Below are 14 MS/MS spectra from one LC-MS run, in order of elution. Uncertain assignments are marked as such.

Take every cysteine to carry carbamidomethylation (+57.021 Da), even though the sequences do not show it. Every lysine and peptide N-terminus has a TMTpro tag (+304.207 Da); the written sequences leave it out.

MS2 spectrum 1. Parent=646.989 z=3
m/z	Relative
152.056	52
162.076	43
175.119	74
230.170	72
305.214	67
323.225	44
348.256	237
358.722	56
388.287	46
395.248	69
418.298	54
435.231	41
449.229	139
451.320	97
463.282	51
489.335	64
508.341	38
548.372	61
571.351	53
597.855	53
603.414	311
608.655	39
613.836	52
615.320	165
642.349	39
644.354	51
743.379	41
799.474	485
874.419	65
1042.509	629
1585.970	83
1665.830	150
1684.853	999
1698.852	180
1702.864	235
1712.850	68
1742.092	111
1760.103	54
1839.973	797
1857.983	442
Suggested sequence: SAPRT(+79.97)PAMQPAGSAGR
ID confidence: very likely, 90%
Measured neutral mass: 1937.945 Da
Order not fixed by the main ion series: S1-A2, P3-R4, P6-A7, P10-G15
Annotated peaks: 1042.509 -> y11+, 799.474 -> b5-H3PO4+, 615.320 -> y7+, 449.229 -> b5++, 175.119 -> y1+, 305.214 -> tag ion, 874.419 -> y9+, 358.722 -> b4++, 613.836 -> b9-H3PO4++, 463.282 -> b2+, 743.379 -> y8+

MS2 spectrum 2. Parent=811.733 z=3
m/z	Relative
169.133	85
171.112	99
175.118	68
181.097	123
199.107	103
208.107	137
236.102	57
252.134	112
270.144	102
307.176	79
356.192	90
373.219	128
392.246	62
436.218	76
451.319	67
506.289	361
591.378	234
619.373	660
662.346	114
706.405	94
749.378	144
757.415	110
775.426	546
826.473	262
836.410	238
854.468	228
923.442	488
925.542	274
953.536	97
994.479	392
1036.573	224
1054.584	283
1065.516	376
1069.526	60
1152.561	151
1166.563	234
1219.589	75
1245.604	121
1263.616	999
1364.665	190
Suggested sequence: SNISS(+79.97)PVTPTAASSSSTTPTR
ID confidence: near certain, 98%
Measured neutral mass: 2432.177 Da
Order not fixed by the main ion series: S5-V7, S16-T18, P19-T20
Annotated peaks: 1263.616 -> y13+, 619.373 -> b3+, 775.426 -> b5-H3PO4+, 923.442 -> y9+, 994.479 -> y10+, 1065.516 -> y11+, 506.289 -> b2+, 836.410 -> y8+, 1166.563 -> y12+, 591.378 -> a3+, 1364.665 -> y14+, 1152.561 -> b8-H2O+, 749.378 -> y7+, 373.219 -> y3+, 181.097 -> int(TP-H2O), 1245.604 -> y13-H2O+, 662.346 -> y6+, 252.134 -> int(PTA-H2O), 199.107 -> int(TP), 270.144 -> int(PTA), 171.112 -> int(TP-CO), 706.405 -> b4+, 356.192 -> y3-NH3+, 175.118 -> y1+, 392.246 -> b1+, 1069.526 -> b7+

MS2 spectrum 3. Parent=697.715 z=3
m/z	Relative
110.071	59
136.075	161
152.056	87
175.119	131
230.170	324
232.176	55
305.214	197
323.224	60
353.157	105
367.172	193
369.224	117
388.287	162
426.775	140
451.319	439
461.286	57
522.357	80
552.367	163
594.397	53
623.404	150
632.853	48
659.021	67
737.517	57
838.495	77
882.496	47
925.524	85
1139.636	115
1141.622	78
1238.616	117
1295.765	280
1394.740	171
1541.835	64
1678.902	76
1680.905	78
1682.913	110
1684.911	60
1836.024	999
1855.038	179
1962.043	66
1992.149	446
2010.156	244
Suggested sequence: KDS(+79.97)FSSQATK
ID confidence: near certain, 99%
Protein: WD repeat-containing protein 91 (Wdr91, Q7TMQ7)
Residues: 292-301
Measured neutral mass: 2090.123 Da
Order not fixed by the main ion series: S3-F4, S6-Q7
Annotated peaks: 451.319 -> y1+, 305.214 -> tag ion, 552.367 -> y2+, 623.404 -> y3+, 426.775 -> b2++, 925.524 -> y6+, 1141.622 -> y8-H3PO4+, 838.495 -> y5+, 737.517 -> b1+, 461.286 -> b3-H3PO4++

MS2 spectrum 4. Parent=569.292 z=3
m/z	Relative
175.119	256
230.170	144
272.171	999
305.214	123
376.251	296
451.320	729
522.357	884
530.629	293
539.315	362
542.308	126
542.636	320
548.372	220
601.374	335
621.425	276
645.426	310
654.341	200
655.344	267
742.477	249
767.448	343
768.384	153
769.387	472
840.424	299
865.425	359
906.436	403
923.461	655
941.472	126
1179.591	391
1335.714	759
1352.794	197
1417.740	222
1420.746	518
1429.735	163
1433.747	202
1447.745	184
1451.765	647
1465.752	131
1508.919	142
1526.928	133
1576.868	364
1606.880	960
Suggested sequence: TSFSLSRPSS(+79.97)PR
ID confidence: toss-up, 40%
Runners-up: T(+79.97)SFSLSRPSSPR (long shot, 20%); TS(+79.97)FSLSRPSSPR (long shot, 15%); TSFSLSRPS(+79.97)SPR (long shot, 10%)
These differ only in where the modification sits.
Protein: RNA exonuclease 1 homolog (Rexo1, Q7TT28)
Residues: 897-908
Measured neutral mass: 1704.854 Da
Annotated peaks (best match): 272.171 -> y2+, 175.119 -> y1+, 1433.747 -> b11-H3PO4+, 542.308 -> b7++, 305.214 -> tag ion

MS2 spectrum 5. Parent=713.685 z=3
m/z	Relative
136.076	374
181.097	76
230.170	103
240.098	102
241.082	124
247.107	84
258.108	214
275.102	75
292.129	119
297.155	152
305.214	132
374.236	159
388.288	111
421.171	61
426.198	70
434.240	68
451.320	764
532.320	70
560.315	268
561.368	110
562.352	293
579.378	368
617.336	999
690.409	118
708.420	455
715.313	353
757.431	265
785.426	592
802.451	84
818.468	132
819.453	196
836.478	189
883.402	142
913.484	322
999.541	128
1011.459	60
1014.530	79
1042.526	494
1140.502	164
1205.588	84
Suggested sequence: S(+79.97)WGPAQEYQEQK
ID confidence: near certain, 99%
Protein: F-actin-uncapping protein LRRC16A (Carmil1, Q6EDY6)
Residues: 1335-1346
Measured neutral mass: 2138.033 Da
Order not fixed by the main ion series: S1-G3, P4-A5
Annotated peaks: 617.336 -> b3-H3PO4+, 451.320 -> y1+, 785.426 -> b5-H3PO4+, 1042.526 -> b7-H3PO4+, 708.420 -> y3+, 136.076 -> immonium Y, 579.378 -> y2+, 715.313 -> b3+, 913.484 -> b6-H3PO4+, 562.352 -> y2-NH3+, 560.315 -> b2-H3PO4+, 258.108 -> int(QE), 819.453 -> y4-NH3+, 836.478 -> y4+, 1140.502 -> b7+, 297.155 -> int(PAQ), 883.402 -> b5+, 818.468 -> y4-H2O+, 305.214 -> tag ion, 999.541 -> y5+, 292.129 -> int(YQ), 690.409 -> y3-H2O+, 561.368 -> y2-H2O+, 240.098 -> int(QE-H2O), 1205.588 -> b8-H3PO4+, 426.198 -> int(PAQE), 421.171 -> int(QEY), 1011.459 -> b6+

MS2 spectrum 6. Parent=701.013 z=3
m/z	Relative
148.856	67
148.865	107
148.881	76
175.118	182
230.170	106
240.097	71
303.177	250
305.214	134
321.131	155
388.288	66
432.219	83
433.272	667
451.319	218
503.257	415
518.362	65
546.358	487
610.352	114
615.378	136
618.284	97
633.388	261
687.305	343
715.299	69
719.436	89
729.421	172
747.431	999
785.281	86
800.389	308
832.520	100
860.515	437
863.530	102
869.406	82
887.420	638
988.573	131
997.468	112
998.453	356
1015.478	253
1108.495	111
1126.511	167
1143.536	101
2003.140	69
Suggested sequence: QISNLQQSIS(+79.97)DAEQR
ID confidence: near certain, 99%
Protein: Keratin, type II cytoskeletal 1 (KRT1, P04264)
Residues: 418-432
Measured neutral mass: 2100.017 Da
Order not fixed by the main ion series: Q7-I9
Annotated peaks: 747.431 -> b4+, 433.272 -> b1+, 887.420 -> y8-H3PO4+, 546.358 -> b2+, 860.515 -> b5+, 503.257 -> y4+, 687.305 -> y6-H3PO4+, 800.389 -> y7-H3PO4+, 633.388 -> b3+, 1015.478 -> y9-H3PO4+, 303.177 -> y2+, 175.118 -> y1+, 729.421 -> b4-H2O+, 615.378 -> b3-H2O+, 305.214 -> tag ion, 988.573 -> b6+, 1143.536 -> y10-H3PO4+, 832.520 -> a5+, 618.284 -> y5+, 719.436 -> a4+, 785.281 -> y6+, 432.219 -> y3+, 518.362 -> a2+

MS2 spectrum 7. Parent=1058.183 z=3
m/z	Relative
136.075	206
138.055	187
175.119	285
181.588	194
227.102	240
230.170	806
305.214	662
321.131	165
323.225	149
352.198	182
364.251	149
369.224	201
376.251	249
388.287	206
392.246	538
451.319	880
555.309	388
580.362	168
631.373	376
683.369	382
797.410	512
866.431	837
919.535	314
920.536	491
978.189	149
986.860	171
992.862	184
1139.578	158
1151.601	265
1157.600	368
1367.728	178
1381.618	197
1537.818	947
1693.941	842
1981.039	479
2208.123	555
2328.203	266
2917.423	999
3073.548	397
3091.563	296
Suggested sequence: SYQNS(+79.97)PSSEDGIRPLPEYSTEK
ID confidence: likely, 80%
Runners-up: SYQNSPSS(+79.97)EDGIRPLPEYSTEK (long shot, 5%)
These differ only in where the modification sits.
Protein: Mediator of RNA polymerase II transcription subunit 1 (Med1, Q925J9)
Residues: 1477-1498
Measured neutral mass: 3171.527 Da
Annotated peaks (best match): 451.319 -> y1+, 1693.941 -> y12+, 866.431 -> b5-H3PO4+, 305.214 -> tag ion, 392.246 -> b1+, 797.410 -> b4+, 555.309 -> b2+, 683.369 -> b3+, 1157.600 -> y7+, 136.075 -> immonium Y, 1381.618 -> b10-H3PO4+, 1367.728 -> y9+, 580.362 -> y2+, 1139.578 -> y7-H2O+, 364.251 -> a1+

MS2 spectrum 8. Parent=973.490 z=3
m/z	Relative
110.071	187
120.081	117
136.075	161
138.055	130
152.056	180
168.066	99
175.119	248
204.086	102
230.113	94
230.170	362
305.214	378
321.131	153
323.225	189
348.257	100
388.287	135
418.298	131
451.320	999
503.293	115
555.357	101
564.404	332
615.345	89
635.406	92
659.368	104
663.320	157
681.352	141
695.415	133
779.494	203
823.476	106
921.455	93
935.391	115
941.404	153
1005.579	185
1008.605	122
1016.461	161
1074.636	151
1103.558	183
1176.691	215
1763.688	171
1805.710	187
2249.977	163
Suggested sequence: LHS(+79.97)AQLS(+79.97)PVDETPATQSQLK
ID confidence: very likely, 90%
Runners-up: LHS(+79.97)AQLSPVDET(+79.97)PATQSQLK (long shot, 5%)
These differ only in where the modification sits.
Protein: Centromere protein U (Cenpu, Q8C4M7)
Residues: 180-199
Measured neutral mass: 2917.448 Da
Order not fixed by the main ion series: S3-Q5, L6-T12, P13-A14, T15-Q16, S17-Q18
Annotated peaks (best match): 451.320 -> y1+, 305.214 -> tag ion, 564.404 -> y2+, 1176.691 -> y8+, 779.494 -> y4+, 110.071 -> immonium H, 1103.558 -> b7-H3PO4+, 695.415 -> b4-H3PO4+, 418.298 -> b1+, 1008.605 -> y6+, 823.476 -> b5-H3PO4+, 555.357 -> b2+, 921.455 -> b5+

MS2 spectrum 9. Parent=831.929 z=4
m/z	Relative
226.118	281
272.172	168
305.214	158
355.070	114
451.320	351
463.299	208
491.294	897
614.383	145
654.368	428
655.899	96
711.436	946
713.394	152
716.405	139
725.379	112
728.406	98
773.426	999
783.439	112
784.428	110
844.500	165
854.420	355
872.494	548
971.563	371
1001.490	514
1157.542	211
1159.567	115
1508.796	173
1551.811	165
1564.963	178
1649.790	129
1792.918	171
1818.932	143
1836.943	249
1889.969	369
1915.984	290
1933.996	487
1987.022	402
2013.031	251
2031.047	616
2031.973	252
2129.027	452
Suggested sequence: WPQGVVPQPPPSTPATTEITTT(+79.97)PERPR
ID confidence: toss-up, 50%
Runners-up: WPQGVVPQPPPSTPATTEITT(+79.97)TPERPR (long shot, 10%); WPQGVVPQPPPSTPATT(+79.97)EITTTPERPR (long shot, 10%); WPQGVVPQPPPSTPAT(+79.97)TEITTTPERPR (long shot, 10%)
These differ only in where the modification sits.
Measured neutral mass: 3323.687 Da
Annotated peaks (best match): 773.426 -> b4+, 491.294 -> b1+, 2031.047 -> y19-H3PO4+, 872.494 -> b5+, 1933.996 -> y18-H3PO4+, 2129.027 -> y19+, 654.368 -> y5+, 971.563 -> b6+, 226.118 -> int(PQ), 2031.973 -> y18+, 1836.943 -> y17-H3PO4+, 463.299 -> a1+, 272.172 -> y2+, 1551.811 -> y14-H3PO4+, 844.500 -> a5+, 305.214 -> tag ion, 716.405 -> b3+, 1649.790 -> y14+

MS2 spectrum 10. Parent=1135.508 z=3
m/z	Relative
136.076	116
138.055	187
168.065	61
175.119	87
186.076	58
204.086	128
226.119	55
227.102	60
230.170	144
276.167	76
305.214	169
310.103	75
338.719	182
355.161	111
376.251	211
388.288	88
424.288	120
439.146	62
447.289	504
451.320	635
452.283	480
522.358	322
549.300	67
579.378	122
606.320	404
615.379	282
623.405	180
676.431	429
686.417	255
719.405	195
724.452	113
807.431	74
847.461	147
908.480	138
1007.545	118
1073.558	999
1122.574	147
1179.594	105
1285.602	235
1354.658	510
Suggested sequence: FPSGNTVDGYSSSDSFPS(+79.97)DPEQIGSSVTR
ID confidence: very likely, 85%
Protein: RalBP1-associated Eps domain-containing protein 1 (Reps1, O54916)
Residues: 503-531
Measured neutral mass: 3403.502 Da
Order not fixed by the main ion series: P2-N5, Y10-D19, P20-E21, S25-V27
Annotated peaks: 1073.558 -> y10+, 1354.658 -> y13-H3PO4+, 452.283 -> b1+, 606.320 -> y6+, 719.405 -> y7+, 305.214 -> tag ion, 847.461 -> y8+, 1122.574 -> b8+, 908.480 -> b6+, 424.288 -> a1+, 1007.545 -> b7+, 136.076 -> immonium Y, 355.161 -> int(PEQ), 1179.594 -> b9+, 175.119 -> y1+, 276.167 -> y2+, 807.431 -> b5+, 549.300 -> y5+, 227.102 -> int(PE)

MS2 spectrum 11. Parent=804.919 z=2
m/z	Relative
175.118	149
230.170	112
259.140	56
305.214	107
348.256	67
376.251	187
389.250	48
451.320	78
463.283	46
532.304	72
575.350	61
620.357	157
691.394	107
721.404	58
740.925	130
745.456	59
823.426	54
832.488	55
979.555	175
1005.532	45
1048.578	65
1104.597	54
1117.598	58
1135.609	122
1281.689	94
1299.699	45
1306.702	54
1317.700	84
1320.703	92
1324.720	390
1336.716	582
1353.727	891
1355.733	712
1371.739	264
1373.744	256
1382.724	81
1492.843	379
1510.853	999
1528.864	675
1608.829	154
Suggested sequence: ASS(+79.97)FSGISVLTR
ID confidence: near certain, 99%
Protein: R3H domain containing 1 (R3hdm1, E9Q9Q2)
Residues: 379-390
Measured neutral mass: 1607.823 Da
Order not fixed by the main ion series: G6-I7, S8-V9, L10-T11
Annotated peaks: 376.251 -> b1+, 979.555 -> y9+, 1608.829 -> p+, 175.118 -> y1+, 1135.609 -> y11-H3PO4+, 305.214 -> tag ion, 532.304 -> b3-H3PO4+, 348.256 -> a1+, 1048.578 -> y10-H3PO4+, 575.350 -> y5+, 745.456 -> y7+, 259.140 -> y2-NH3+, 832.488 -> y8+, 823.426 -> b6-H3PO4+, 389.250 -> y3+, 463.283 -> b2+

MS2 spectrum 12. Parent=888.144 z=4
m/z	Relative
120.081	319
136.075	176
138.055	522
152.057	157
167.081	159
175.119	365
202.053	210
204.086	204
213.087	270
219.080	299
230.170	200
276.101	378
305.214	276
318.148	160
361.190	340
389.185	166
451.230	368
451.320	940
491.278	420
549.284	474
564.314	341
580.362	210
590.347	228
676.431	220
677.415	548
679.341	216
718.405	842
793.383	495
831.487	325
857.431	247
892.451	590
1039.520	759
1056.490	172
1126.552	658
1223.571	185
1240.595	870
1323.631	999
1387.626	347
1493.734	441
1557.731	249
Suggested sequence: ADVQLFMADDAYSHHS(+79.97)GVDY(+79.97)ADPEK
ID confidence: long shot, 20%
Runners-up: ADVQLFMADDAYS(+79.97)HHSGVDY(+79.97)ADPEK (long shot, 20%); ADVQLFMADDAYS(+79.97)HHS(+79.97)GVDYADPEK (long shot, 15%); ADVQLFMADDAY(+79.97)SHHSGVDY(+79.97)ADPEK (long shot, 15%)
These differ only in where the modification sits.
Measured neutral mass: 3548.547 Da
Annotated peaks (best match): 451.320 -> y1+, 718.405 -> b4+, 677.415 -> y3+, 491.278 -> b2+, 831.487 -> b5+, 120.081 -> immonium F, 305.214 -> tag ion, 590.347 -> b3+, 580.362 -> y2+, 136.075 -> immonium Y

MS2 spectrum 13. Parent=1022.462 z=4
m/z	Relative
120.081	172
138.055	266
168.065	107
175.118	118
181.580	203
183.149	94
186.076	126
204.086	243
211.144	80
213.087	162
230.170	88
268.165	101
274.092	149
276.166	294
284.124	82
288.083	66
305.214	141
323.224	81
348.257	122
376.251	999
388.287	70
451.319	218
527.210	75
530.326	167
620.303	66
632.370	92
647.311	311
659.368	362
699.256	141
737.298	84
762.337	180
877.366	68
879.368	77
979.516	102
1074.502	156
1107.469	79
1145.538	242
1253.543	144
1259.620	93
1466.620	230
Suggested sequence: APGEQDGDALPLGS(+79.97)SVDILATDDPDFTQDDQQDTR
ID confidence: long shot, 35%
Runners-up: APGEQDGDALPLGSS(+79.97)VDILATDDPDFTQDDQQDTR (long shot, 35%); APGEQDGDALPLGSSVDILAT(+79.97)DDPDFTQDDQQDTR (long shot, 15%)
These differ only in where the modification sits.
Protein: DNA replication licensing factor MCM3 (Mcm3, P25206)
Residues: 509-543
Measured neutral mass: 4085.819 Da
Annotated peaks (best match): 376.251 -> b1+, 659.368 -> b4+, 647.311 -> y5+, 276.166 -> y2+, 1145.538 -> b9+, 762.337 -> y6+, 120.081 -> immonium F, 530.326 -> b3+, 213.087 -> int(DP), 1074.502 -> b8+, 1253.543 -> y10+, 305.214 -> tag ion, 348.257 -> a1+, 175.118 -> y1+, 268.165 -> int(PLG), 183.149 -> int(LP-CO), 284.124 -> int(PGE), 211.144 -> int(LP), 527.210 -> int(PGEQD), 877.366 -> y7+, 288.083 -> int(DGD)

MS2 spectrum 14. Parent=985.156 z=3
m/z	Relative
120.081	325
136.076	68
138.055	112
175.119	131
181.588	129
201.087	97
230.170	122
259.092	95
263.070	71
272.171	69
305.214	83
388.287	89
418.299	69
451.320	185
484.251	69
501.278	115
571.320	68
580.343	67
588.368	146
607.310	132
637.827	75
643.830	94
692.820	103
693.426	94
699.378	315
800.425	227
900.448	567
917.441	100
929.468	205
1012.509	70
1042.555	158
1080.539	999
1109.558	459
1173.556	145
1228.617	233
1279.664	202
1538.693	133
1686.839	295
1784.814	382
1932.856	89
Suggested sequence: TLS(+79.97)PSEEAQGLLGLPSM(+15.99)AAEVEAPR
ID confidence: likely, 80%
Runners-up: TLSPS(+79.97)EEAQGLLGLPSM(+15.99)AAEVEAPR (long shot, 5%)
These differ only in where the modification sits.
Protein: 3',5'-cyclic-AMP phosphodiesterase 4A (Pde4a, O89084)
Residues: 784-808
Measured neutral mass: 2952.446 Da
Annotated peaks (best match): 1109.558 -> y11-CH4SO+, 1279.664 -> y13-CH4SO+, 588.368 -> b3-H3PO4+, 1173.556 -> y11+, 175.119 -> y1+, 643.830 -> y12++, 305.214 -> tag ion, 1012.509 -> y10-CH4SO+, 272.171 -> y2+, 571.320 -> y5+

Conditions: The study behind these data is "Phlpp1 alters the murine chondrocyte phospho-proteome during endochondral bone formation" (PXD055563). Species: Mus musculus. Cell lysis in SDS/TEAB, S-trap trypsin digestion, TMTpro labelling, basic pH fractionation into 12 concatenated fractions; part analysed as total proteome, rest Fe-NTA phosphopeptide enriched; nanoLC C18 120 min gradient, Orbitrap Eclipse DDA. Experimental condition: material: chondrocytes; extract: phosphopeptide enriched (Fe-NTA); fraction: 04. The digesting enzyme was trypsin.